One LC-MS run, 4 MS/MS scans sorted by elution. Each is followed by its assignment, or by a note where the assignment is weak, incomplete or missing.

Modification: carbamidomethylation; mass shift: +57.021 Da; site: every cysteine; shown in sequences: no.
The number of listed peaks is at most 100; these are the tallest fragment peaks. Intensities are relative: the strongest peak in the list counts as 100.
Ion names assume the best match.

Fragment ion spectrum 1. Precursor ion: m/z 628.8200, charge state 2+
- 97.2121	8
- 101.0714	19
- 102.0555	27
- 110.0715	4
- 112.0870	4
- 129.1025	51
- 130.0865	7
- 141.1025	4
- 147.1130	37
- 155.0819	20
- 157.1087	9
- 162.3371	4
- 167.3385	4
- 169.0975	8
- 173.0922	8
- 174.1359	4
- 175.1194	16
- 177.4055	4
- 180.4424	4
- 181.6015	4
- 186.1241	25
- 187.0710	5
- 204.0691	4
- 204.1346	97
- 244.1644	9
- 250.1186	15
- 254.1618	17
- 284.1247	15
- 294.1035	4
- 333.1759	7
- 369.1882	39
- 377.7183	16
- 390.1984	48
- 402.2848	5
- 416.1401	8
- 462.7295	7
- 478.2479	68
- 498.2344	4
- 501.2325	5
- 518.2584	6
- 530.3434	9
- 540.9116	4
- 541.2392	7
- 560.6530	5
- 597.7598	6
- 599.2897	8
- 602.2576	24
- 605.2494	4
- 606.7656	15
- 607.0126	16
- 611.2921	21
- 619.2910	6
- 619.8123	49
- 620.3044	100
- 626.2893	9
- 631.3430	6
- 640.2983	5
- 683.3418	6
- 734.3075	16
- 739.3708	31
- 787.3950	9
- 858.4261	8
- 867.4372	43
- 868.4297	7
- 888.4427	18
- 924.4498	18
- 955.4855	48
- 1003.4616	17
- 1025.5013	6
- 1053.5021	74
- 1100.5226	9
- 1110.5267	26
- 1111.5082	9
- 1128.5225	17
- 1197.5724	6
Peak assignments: 147.1130 [y1 +K], 204.1346 [y2 +G], 333.1759 [y3 +E], 390.1984 [y4 +G], 518.2584 [y5 +Q], 631.3430 [y6 +L], 888.4427 [y8 +Q(+0.98)Q], 1003.4616 [y9 +D], 1100.5226 [y10 +P], 254.1618 [b2 +RP], 369.1882 [b3 +D], 498.2344 [b4 +Q(+0.98)], 626.2893 [b5 +Q], 739.3708 [b6 +L], 867.4372 [b7 +Q], 924.4498 [b8 +G], 462.7295 [b8(2+)], 1053.5021 [b9 +E], 1110.5267 [b10 +G], 129.1025 [y1-18], 130.0865 [y1-17], 186.1241 [y2-18], 501.2325 [y5-17], 1025.5013 [a9], 619.8123 [precursor-18(2+)], 620.3044 [precursor-17(2+)], 187.0710 [internal GE], 101.0714 [Q immonium], 102.0555 [E immonium], 112.0870 [R-17 immonium]
Interpretation: RPDQ(+0.98)QLQGEGK
Conf.: 0.90
Competing matches: RPDQQ(+0.98)LQGEGK (confidence 0.10)
Molecular formula: C51H85N17O20
Calculated monoisotopic mass: 1255.6157 Da
Explained intensity: 62%
Protein: SERPINE1 mRNA-binding protein 1 (SERBP1, Q8NC51)

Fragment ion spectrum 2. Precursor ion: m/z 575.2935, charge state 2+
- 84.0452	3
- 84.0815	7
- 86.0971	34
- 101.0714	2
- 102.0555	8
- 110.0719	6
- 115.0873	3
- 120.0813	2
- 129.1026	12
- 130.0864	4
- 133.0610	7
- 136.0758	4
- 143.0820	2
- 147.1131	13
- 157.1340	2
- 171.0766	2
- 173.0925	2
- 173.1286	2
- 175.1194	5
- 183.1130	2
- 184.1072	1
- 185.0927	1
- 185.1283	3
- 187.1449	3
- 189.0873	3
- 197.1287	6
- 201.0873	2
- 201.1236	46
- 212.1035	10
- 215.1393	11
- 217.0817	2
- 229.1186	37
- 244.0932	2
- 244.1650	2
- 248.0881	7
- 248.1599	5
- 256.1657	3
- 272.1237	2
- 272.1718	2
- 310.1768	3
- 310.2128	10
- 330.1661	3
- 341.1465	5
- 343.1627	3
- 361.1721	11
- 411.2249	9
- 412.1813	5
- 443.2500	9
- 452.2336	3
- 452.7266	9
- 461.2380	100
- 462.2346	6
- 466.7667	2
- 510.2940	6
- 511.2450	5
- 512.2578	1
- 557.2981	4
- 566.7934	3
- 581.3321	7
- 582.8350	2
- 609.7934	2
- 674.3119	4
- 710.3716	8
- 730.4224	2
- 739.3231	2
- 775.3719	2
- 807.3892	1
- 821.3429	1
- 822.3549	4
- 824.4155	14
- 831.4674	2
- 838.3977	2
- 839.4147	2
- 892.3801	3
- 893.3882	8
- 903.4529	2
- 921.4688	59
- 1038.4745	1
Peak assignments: 147.1131 [y1 +K], 248.1599 [y2 +T], 411.2249 [y3 +Y], 510.2940 [y4 +V], 581.3321 [y5 +A], 710.3716 [y6 +E], 824.4155 [y7 +N], 921.4688 [y8 +P], 461.2380 [y8(2+)], 229.1186 [b2 +VQ(+0.98)], 129.1026 [y1-18], 130.0864 [y1-17], 807.3892 [y7-17], 903.4529 [y8-18], 452.2336 [y8-18(2+)], 452.7266 [y8-17(2+)], 201.1236 [a2], 173.0925 [internal EA-28], 184.1072 [internal PN-28], 201.0873 [internal EA], 212.1035 [internal PN], 244.0932 [internal NE], 341.1465 [internal Q(+0.98)PN], 412.1813 [internal PNEA], 674.3119 [internal PNEAVY], 84.0452 [E-18 immonium], 84.0815 [K-17 immonium], 102.0555 [E immonium], 136.0758 [Y immonium]
Interpretation: VQ(+0.98)PNEAVYTK
Conf.: 0.99
Molecular formula: C51H80N12O18
Calculated monoisotopic mass: 1148.5714 Da
Explained intensity: 65%
Protein: Glucose-6-phosphate 1-dehydrogenase (G6PD, P11413)

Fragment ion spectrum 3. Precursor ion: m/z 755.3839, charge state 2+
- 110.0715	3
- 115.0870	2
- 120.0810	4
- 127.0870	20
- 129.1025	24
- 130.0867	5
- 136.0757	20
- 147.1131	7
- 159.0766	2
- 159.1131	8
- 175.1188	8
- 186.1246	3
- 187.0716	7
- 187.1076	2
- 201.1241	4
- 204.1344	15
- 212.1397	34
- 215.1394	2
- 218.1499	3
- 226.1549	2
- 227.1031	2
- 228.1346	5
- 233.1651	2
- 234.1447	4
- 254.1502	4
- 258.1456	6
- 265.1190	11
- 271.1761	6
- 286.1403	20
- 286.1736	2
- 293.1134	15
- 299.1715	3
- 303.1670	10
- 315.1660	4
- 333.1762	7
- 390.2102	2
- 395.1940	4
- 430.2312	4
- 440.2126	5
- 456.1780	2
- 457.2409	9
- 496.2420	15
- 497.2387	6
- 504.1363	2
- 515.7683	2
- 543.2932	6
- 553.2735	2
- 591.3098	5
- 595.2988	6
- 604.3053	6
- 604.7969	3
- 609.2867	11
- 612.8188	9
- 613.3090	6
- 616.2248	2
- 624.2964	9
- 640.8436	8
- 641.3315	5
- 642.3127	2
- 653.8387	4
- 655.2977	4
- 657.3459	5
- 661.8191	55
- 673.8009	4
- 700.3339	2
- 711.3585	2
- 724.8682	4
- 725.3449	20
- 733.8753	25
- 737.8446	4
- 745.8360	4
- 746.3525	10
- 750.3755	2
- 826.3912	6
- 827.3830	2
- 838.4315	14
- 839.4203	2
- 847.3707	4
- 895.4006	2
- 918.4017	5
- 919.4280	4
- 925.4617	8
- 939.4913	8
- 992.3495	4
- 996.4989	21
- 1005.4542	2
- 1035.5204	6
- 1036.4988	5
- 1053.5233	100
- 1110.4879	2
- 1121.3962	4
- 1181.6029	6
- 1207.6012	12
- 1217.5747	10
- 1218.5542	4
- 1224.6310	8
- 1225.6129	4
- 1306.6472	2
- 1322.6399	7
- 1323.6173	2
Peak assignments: 147.1131 [y1 +K], 204.1344 [y2 +G], 333.1762 [y3 +E], 496.2420 [y4 +Y], 624.2964 [y5 +Q], 725.3449 [y6 +T], 838.4315 [y7 +L], 939.4913 [y8 +T], 996.4989 [y9 +G], 1053.5233 [y10 +G], 1224.6310 [y11 +K(+43.01)], 612.8188 [y11(2+)], 187.0716 [b2 +AD], 286.1403 [b3 +V], 457.2409 [b4 +K(+43.01)], 1306.6472 [b12], 129.1025 [y1-18], 130.0867 [y1-17], 186.1246 [y2-18], 187.1076 [y2-17], 315.1660 [y3-18], 1035.5204 [y10-18], 1036.4988 [y10-17], 1207.6012 [y11-17], 604.3053 [y11-17(2+)], 653.8387 [y12-17(2+)], 711.3585 [y13-17(2+)], 440.2126 [b4-17], 497.2387 [b5-17], 553.2735 [b6-18], 655.2977 [b7-17], 159.0766 [a2], 258.1456 [a3], 215.1394 [internal TL], 265.1190 [internal YE-28], 271.1761 [internal VK(+43.01)], 293.1134 [internal YE], 136.0757 [Y immonium]
Interpretation: ADVK(+43.01)GGTLTQYEGK
Conf.: 0.60
Competing matches: (+43.01)-ADVKGGTLTQYEGK (confidence 0.40)
Protein: UTP--glucose-1-phosphate uridylyltransferase (UGP2, Q16851)

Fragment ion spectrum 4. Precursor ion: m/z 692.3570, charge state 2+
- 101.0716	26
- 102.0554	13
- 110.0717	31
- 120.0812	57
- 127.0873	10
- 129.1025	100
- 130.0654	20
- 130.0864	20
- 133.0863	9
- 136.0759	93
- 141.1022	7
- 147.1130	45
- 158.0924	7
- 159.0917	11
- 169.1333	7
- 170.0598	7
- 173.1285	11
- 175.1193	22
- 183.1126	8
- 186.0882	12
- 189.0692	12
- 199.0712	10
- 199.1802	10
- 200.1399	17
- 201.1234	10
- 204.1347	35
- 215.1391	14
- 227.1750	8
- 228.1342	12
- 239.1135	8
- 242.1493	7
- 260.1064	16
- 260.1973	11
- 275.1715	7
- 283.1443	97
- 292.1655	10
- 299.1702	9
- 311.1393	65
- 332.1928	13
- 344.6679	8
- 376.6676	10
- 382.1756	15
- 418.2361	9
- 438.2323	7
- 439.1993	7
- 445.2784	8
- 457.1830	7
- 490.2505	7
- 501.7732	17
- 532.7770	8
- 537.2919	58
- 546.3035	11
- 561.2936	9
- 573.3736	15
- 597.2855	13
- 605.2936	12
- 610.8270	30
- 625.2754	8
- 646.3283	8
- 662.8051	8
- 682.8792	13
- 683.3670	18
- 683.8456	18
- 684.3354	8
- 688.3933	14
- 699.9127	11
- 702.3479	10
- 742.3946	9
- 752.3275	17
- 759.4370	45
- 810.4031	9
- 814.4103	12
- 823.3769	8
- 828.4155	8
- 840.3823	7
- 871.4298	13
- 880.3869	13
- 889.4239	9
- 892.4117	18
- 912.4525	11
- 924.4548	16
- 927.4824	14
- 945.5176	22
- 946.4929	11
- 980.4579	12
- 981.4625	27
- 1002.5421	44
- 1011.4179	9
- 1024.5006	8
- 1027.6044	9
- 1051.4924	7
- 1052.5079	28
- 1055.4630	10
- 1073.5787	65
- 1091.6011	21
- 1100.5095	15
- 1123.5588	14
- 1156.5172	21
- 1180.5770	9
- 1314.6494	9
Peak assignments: 147.1130 [y1 +K], 204.1347 [y2 +G], 332.1928 [y3 +Q], 445.2784 [y4 +I], 573.3736 [y5 +K], 688.3933 [y6 +D], 759.4370 [y7 +A], 945.5176 [y8 +W], 1002.5421 [y9 +G], 501.7732 [y9(2+)], 1073.5787 [y10 +A], 537.2919 [y10(2+)], 610.8270 [y11(2+) +F], 311.1393 [b2 +YF], 382.1756 [b3 +A], 439.1993 [b4 +G], 625.2754 [b5 +W], 1180.5770 [b10], 129.1025 [y1-18], 130.0864 [y1-17], 283.1443 [a2], 597.2855 [a5], 683.8456 [precursor-17(2+)], 158.0924 [internal QG-28], 186.0882 [internal QG], 242.1493 [internal IQ], 299.1702 [internal IQG], 101.0716 [Q immonium], 120.0812 [F immonium], 136.0759 [Y immonium], 159.0917 [W immonium]
Interpretation: YFAGWADKIQGK
Conf.: 0.99
Molecular formula: C66H94N16O17
Calculated monoisotopic mass: 1382.6983 Da
Explained intensity: 55%
Protein: Retinaldehyde dehydrogenase 3 (ALDH1A3, P47895)

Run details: The sample was prepared from Homo sapiens. The sample: material: glioblastoma cell line cells. For these spectra the fragmentation method was HCD.